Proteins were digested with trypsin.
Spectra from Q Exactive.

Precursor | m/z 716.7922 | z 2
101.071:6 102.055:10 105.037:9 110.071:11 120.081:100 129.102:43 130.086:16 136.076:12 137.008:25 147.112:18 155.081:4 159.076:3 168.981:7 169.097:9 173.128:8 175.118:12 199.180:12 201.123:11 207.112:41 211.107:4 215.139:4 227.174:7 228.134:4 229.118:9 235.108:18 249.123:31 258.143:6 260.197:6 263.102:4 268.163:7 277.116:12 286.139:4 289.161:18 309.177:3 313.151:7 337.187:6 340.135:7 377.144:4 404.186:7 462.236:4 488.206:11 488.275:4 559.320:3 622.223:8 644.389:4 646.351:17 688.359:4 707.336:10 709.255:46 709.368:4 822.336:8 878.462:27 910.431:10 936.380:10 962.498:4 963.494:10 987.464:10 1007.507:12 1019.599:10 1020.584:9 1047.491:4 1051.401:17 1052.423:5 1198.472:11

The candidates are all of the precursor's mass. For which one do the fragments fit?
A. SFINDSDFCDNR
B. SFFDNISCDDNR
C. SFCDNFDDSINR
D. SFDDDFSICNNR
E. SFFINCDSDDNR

Select B (SFFDNISCDDNR). Count of matched b and y ions: 6 for A, 10 for B, 4 for C, 4 for D and 6 for E.

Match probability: 99%
Ion assignments:
120.081  imm. F
175.118  y1+
207.112  a2+
235.108  b2+
289.161  y2+
377.144  FDN internal
404.186  y3+
622.223  y5+
709.255  y6+
822.336  y7+
936.380  y8+
1051.401  y9+
1198.472  y10+